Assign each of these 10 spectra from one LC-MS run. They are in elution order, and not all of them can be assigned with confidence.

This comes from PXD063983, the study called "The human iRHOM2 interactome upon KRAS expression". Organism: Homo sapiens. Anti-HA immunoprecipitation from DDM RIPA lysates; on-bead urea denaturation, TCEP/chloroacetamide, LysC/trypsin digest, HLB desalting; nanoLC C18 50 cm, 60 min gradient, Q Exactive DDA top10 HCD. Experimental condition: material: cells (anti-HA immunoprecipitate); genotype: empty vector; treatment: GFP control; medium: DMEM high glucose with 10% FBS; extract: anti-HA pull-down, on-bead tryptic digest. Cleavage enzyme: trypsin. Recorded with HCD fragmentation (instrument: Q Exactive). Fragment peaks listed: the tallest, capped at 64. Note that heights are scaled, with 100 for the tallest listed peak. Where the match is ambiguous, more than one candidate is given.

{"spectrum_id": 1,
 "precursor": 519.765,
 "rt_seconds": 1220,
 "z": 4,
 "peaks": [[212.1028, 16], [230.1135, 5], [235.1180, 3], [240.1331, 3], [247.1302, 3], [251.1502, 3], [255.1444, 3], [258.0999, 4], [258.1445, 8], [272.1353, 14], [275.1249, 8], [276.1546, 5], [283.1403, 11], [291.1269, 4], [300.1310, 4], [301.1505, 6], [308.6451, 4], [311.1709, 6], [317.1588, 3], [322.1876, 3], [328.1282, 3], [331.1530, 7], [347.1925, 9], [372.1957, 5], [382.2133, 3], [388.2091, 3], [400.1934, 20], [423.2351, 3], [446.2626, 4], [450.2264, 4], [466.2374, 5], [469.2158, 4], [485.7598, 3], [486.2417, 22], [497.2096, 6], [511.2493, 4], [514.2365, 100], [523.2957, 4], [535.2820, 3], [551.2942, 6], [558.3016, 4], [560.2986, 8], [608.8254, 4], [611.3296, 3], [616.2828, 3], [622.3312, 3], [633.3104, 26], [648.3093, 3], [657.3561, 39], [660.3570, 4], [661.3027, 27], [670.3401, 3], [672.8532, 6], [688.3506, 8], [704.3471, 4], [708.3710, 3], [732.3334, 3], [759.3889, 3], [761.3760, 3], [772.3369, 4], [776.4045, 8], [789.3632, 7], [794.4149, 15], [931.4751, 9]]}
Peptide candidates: {"RDQNFAGATAIHHPNVAEK": "99%"}
Peak assignments: 276.1546 = y2, 347.1925 = y3, 446.2626 = y4, 560.2986 = y5, 657.3561 = y6, 794.4149 = y7, 931.4751 = y8, 466.2374 = y8 2+, 558.3016 = y10 2+, 608.8254 = y11 2+, 672.8532 = y13 2+, 708.3710 = y14 2+, 272.1353 = b2, 400.1934 = b3, 514.2365 = b4, 661.3027 = b5, 331.1530 = b5 2+, 789.3632 = b7, 258.1445 = y2-H2O, 776.4045 = y7-H2O, 497.2096 = b4-NH3, 772.3369 = b7-NH3, 633.3104 = b12-NH3 2+, 372.1957 = a3, 486.2417 = a4, 212.1028 = int PN, 230.1135 = int GAT, 235.1180 = int HP, 247.1302 = int HH-CO, 251.1502 = int IH, 275.1249 = int HH, 301.1505 = int AGAT, 311.1709 = int PNV, 322.1876 = int AIH, 388.2091 = int IHH, 423.2351 = int TAIH, 511.2493 = int PNVAE

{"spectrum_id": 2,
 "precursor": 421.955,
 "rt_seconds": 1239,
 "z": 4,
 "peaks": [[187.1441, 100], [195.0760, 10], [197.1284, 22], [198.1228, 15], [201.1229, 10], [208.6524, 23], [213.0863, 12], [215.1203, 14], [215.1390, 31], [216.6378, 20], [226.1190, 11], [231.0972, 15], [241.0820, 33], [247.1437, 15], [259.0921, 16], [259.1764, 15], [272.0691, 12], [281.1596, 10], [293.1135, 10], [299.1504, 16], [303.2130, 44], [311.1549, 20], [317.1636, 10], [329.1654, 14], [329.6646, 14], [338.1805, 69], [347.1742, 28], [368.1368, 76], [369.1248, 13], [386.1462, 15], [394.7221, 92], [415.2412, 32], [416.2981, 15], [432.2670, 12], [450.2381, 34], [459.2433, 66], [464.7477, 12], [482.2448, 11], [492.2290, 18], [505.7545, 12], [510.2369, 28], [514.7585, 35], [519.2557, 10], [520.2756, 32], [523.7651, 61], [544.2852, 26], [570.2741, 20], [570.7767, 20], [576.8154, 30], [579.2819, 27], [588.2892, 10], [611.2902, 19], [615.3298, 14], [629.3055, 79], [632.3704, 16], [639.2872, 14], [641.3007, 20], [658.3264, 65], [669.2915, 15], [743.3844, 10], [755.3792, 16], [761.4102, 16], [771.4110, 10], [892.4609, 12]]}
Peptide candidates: {"KSMYEEEINETRR": "99%"}
Peak assignments: 432.2670 = y3, 216.6378 = y3 2+, 281.1596 = y4 2+, 338.1805 = y5 2+, 394.7221 = y6 2+, 459.2433 = y7 2+, 523.7651 = y8 2+, 588.2892 = y9 2+, 347.1742 = b3, 510.2369 = b4, 639.2872 = b5, 415.2412 = y3-NH3, 544.2852 = y4-NH3, 658.3264 = y5-NH3, 329.6646 = y5-NH3 2+, 771.4110 = y6-NH3, 450.2381 = y7-H2O 2+, 514.7585 = y8-H2O 2+, 579.2819 = y9-H2O 2+, 198.1228 = b2-H2O, 329.1654 = b3-H2O, 492.2290 = b4-H2O, 669.2915 = b11-NH3 2+, 482.2448 = a4, 611.2902 = a5, 213.0863 = int ET-H2O, 231.0972 = int ET, 241.0820 = int EE-H2O, 259.0921 = int EE, 293.1135 = int YE

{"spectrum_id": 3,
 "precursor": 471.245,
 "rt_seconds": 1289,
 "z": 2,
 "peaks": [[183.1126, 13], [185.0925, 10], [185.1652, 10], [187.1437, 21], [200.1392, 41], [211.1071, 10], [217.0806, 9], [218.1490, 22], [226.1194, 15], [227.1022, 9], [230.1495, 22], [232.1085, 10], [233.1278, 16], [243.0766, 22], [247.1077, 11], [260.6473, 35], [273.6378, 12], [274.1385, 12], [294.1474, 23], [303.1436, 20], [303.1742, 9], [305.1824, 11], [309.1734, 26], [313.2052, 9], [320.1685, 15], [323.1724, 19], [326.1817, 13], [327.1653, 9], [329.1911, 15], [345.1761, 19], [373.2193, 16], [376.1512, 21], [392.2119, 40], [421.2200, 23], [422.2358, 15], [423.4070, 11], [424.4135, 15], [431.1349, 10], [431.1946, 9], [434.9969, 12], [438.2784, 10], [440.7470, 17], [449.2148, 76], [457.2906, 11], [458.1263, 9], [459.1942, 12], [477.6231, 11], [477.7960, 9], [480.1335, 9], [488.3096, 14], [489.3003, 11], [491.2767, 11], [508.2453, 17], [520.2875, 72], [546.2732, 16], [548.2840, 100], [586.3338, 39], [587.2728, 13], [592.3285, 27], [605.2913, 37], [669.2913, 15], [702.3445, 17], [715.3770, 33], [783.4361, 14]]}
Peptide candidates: none found

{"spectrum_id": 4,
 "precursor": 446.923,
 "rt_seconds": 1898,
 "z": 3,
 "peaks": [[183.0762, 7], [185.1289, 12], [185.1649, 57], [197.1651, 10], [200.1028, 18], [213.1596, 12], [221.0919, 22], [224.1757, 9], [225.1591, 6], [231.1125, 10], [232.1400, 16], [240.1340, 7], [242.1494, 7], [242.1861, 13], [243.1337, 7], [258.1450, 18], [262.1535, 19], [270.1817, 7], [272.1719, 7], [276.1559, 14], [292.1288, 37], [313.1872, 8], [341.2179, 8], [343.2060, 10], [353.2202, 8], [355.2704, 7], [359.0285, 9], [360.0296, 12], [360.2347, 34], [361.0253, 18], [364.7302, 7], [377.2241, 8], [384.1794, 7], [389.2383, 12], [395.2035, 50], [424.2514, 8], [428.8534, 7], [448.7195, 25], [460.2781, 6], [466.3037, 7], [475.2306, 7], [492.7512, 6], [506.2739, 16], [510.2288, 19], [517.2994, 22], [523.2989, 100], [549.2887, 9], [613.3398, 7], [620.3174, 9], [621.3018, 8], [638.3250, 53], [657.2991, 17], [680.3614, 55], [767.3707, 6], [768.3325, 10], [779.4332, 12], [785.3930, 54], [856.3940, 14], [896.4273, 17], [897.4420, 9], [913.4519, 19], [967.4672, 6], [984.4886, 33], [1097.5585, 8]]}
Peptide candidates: {"LKLAQFDYGRK": "99%"}
Peak assignments: 360.2347 = y3, 523.2989 = y4, 262.1535 = y4 2+, 638.3250 = y5, 785.3930 = y6, 913.4519 = y7, 984.4886 = y8, 492.7512 = y8 2+, 549.2887 = y9 2+, 613.3398 = y10 2+, 242.1861 = b2, 355.2704 = b3, 343.2060 = y3-NH3, 506.2739 = y4-NH3, 620.3174 = y5-H2O, 621.3018 = y5-NH3, 896.4273 = y7-NH3, 448.7195 = y7-NH3 2+, 967.4672 = y8-NH3, 224.1757 = b2-H2O, 225.1591 = b2-NH3, 185.1289 = int LA, 200.1028 = int AQ, 221.0919 = int YG, 313.1872 = int LAQ

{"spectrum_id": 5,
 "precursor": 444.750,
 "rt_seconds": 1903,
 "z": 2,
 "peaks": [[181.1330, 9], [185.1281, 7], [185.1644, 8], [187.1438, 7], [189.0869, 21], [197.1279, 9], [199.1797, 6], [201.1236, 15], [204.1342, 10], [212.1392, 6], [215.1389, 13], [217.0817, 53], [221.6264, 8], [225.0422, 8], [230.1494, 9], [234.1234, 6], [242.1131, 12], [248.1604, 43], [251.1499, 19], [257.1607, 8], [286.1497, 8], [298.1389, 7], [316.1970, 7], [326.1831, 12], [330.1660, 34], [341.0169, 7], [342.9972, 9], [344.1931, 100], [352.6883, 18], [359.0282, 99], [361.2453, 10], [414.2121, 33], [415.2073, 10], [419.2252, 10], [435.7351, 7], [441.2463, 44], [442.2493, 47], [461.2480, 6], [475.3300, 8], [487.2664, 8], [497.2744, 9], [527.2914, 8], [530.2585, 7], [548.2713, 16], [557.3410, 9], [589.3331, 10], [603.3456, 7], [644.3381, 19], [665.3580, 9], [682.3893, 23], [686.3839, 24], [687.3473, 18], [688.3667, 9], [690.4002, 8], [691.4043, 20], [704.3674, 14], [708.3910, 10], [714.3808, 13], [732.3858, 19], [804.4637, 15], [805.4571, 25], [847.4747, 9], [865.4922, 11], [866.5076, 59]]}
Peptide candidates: {"REAGNLTK": "90%"}
Peak assignments: 248.1604 = y2, 361.2453 = y3, 603.3456 = y6, 732.3858 = y7, 286.1497 = b2, 414.2121 = b4, 230.1494 = y2-H2O, 714.3808 = y7-H2O, 435.7351 = prec-H2O 2+

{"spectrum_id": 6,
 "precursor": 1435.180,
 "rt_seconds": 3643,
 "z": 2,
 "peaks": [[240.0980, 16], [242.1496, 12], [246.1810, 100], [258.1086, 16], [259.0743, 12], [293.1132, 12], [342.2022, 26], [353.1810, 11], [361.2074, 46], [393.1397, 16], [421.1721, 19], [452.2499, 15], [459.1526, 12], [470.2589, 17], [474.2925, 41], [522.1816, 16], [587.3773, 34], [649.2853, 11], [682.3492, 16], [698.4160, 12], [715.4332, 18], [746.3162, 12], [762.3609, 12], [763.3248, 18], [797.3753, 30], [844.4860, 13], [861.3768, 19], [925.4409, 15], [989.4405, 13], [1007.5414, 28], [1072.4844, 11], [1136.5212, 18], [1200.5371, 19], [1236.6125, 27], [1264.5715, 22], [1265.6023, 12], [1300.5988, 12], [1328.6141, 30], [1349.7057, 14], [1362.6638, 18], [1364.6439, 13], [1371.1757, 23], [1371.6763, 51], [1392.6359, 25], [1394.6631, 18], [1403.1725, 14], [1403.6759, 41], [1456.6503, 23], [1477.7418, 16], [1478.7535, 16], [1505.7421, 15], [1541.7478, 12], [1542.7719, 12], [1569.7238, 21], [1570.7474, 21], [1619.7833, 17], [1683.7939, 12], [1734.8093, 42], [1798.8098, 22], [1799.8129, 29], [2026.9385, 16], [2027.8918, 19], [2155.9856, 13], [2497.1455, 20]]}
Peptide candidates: {"EM(+15.99)AEIRDQM(+15.99)QQQLNDYEQLLDVK": "99%"}
Peak assignments: 246.1810 = y2, 361.2074 = y3, 474.2925 = y4, 587.3773 = y5, 715.4332 = y6, 844.4860 = y7, 1007.5414 = y8, 1236.6125 = y10, 1349.7057 = y11, 1477.7418 = y12, 861.3768 = b7, 989.4405 = b8, 698.4160 = y6-NH3, 259.0743 = b2-H2O, 459.1526 = b4-H2O, 682.3492 = b6-CH4SO, 797.3753 = b7-CH4SO, 925.4409 = b8-CH4SO, 1200.5371 = b10-CH4SO, 1456.6503 = b12-CH4SO, 1569.7238 = b13-CH4SO, 1798.8098 = b15-CH4SO, 1403.1725 = prec-CH4SO 2+, 342.2022 = int LLD, 393.1397 = int NDY, 421.1721 = int YEQ, 470.2589 = int QLLD, 522.1816 = int NDYE, 1403.6759 = prec-CH4SO 2+ M+1, 1478.7535 = y12 M+1, 1799.8129 = b15-CH4SO M+1

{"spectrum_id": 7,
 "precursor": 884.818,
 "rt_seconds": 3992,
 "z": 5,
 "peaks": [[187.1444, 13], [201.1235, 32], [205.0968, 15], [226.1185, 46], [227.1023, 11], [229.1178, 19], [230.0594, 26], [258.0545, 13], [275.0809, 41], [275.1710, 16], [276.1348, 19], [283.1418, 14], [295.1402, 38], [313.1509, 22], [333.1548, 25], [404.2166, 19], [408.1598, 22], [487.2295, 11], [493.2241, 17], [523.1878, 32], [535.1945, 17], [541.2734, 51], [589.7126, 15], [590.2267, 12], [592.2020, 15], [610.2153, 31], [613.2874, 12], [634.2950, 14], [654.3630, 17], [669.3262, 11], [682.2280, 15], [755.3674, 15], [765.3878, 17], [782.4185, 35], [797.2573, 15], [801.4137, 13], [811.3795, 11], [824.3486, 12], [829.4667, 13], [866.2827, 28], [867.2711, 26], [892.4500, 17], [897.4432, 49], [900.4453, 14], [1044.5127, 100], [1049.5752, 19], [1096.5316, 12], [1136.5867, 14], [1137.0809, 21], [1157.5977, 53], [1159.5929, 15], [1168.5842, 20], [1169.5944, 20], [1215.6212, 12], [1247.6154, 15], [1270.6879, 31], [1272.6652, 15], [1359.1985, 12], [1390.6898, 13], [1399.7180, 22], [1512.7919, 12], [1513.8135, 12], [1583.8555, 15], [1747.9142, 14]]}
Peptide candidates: {"C(+57.02)NPYM(+15.99)DSPQSIGFQATISAPHM(+15.99)HAYALELLFDQLHEGAK": "90%"}
Peak assignments: 275.1710 = y3, 404.2166 = y4, 541.2734 = y5, 654.3630 = y6, 782.4185 = y7, 897.4432 = y8, 1044.5127 = y9, 1157.5977 = y10, 1270.6879 = y11, 1399.7180 = y12, 1512.7919 = y13, 1583.8555 = y14, 1168.5842 = y20 2+, 1247.6154 = y22 2+, 275.0809 = b2, 535.1945 = b4, 682.2280 = b5, 797.2573 = b6, 201.1235 = y2-NH3, 765.3878 = y7-NH3, 1136.5867 = y20-CH4SO 2+, 1159.5929 = y20-H2O 2+, 1215.6212 = y22-CH4SO 2+, 258.0545 = b2-NH3, 866.2827 = b7-H2O, 867.2711 = b7-NH3, 205.0968 = int GF, 226.1185 = int PQ, 276.1348 = int FQ, 295.1402 = int SPQ-H2O, 313.1509 = int SPQ, 333.1548 = int GFQ, 408.1598 = int PYM(+15.99), 523.1878 = int PYM(+15.99)D, 610.2153 = int PYM(+15.99)DS, 1137.0809 = y20-CH4SO 2+ M+1

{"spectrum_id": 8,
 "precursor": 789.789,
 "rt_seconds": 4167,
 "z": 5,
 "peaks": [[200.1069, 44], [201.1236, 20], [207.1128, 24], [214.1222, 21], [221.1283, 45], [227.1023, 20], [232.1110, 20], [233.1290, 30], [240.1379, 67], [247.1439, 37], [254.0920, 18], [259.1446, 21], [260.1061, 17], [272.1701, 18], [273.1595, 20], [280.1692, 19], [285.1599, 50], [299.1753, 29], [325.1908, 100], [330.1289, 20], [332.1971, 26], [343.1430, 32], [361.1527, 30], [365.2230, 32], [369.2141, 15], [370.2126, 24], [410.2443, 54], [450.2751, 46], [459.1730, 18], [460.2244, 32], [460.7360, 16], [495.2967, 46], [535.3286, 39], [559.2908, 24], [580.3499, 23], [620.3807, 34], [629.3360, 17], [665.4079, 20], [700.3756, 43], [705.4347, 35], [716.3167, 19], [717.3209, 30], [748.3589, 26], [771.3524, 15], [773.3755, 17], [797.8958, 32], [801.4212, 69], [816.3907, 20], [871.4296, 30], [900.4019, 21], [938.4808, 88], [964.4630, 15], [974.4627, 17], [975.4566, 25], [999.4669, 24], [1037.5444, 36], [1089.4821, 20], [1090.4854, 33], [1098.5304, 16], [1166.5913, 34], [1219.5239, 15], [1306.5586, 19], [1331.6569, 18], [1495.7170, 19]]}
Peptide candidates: {"VTC(+57.02)VVVDVSEEEPDVQFSWFVNNVEVHTAQTQPR": "90%"}
Peak assignments: 272.1701 = y2, 629.3360 = y5, 700.3756 = y6, 801.4212 = y7, 938.4808 = y8, 1037.5444 = y9, 1166.5913 = y10, 201.1236 = b2, 361.1527 = b3, 460.2244 = b4, 559.2908 = b5, 773.3755 = b7, 460.7360 = y8-H2O 2+, 343.1430 = b3-H2O

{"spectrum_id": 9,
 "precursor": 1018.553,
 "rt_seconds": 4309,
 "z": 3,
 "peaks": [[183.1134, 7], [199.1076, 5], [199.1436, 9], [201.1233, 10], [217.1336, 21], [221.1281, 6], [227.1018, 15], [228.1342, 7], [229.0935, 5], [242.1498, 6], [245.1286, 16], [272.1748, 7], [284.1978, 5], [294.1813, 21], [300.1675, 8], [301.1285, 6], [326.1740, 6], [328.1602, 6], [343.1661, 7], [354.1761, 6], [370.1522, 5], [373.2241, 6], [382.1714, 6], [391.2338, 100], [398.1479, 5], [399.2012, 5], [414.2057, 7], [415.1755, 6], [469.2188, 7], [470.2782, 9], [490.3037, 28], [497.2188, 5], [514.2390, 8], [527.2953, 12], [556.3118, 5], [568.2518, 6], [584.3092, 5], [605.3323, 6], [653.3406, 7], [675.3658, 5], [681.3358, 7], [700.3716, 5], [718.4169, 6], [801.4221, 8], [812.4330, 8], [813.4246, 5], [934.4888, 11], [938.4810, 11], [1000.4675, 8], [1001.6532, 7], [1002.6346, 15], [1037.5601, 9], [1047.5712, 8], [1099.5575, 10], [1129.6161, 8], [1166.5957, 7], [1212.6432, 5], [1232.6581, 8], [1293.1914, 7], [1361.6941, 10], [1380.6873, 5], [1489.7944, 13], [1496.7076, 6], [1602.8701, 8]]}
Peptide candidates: {"LGIWGGNVALDNLQIKENALSELDVPFK": "99%"}
Peak assignments: 294.1813 = y2, 391.2338 = y3, 490.3037 = y4, 605.3323 = y5, 718.4169 = y6, 934.4888 = y8, 1047.5712 = y9, 1232.6581 = y11, 1361.6941 = y12, 1489.7944 = y13, 1602.8701 = y14, 284.1978 = b3, 470.2782 = b4, 527.2953 = b5, 373.2241 = y3-H2O, 681.3358 = b7-NH3, 183.1134 = int LS-H2O, 201.1233 = int LS, 217.1336 = int PF-CO, 228.1342 = int NL, 229.0935 = int GGN, 242.1498 = int LQ, 245.1286 = int PF, 301.1285 = int WGG, 328.1602 = int GGNV, 415.1755 = int WGGN

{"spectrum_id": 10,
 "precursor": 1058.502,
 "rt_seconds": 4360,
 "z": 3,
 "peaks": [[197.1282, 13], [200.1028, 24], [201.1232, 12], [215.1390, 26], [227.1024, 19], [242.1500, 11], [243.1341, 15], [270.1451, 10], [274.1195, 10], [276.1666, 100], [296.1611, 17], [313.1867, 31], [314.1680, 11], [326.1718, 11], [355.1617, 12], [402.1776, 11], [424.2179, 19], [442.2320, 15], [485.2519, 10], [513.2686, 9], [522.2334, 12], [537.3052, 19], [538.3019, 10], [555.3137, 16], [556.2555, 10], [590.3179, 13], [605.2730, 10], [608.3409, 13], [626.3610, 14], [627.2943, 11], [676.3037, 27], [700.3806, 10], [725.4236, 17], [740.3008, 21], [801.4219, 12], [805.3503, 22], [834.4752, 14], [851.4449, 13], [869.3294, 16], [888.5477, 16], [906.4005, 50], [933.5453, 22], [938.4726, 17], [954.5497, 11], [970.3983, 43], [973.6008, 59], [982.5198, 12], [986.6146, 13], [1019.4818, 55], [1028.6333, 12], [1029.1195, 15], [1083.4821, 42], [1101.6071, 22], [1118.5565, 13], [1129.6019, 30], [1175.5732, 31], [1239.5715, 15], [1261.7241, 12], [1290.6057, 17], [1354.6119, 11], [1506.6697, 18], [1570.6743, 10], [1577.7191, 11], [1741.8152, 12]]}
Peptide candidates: {"EIAQLAVSWQATAYASEDGVLTEAM(+15.99)MDTR": "95%"}
Peak assignments: 276.1666 = y2, 522.2334 = y4, 740.3008 = y6, 970.3983 = y8, 1083.4821 = y9, 1239.5715 = y11, 1354.6119 = y12, 1570.6743 = y14, 243.1341 = b2, 314.1680 = b3, 442.2320 = b4, 555.3137 = b5, 725.4236 = b7, 605.2730 = y5-CH4SO, 805.3503 = y7-CH4SO, 906.4005 = y8-CH4SO, 1019.4818 = y9-CH4SO, 1118.5565 = y10-CH4SO, 1175.5732 = y11-CH4SO, 1290.6057 = y12-CH4SO, 1506.6697 = y14-CH4SO, 1577.7191 = y15-CH4SO, 296.1611 = b3-H2O, 424.2179 = b4-H2O, 537.3052 = b5-H2O, 608.3409 = b6-H2O, 215.1390 = a2, 313.1867 = int IAQ, 402.1776 = int SWQ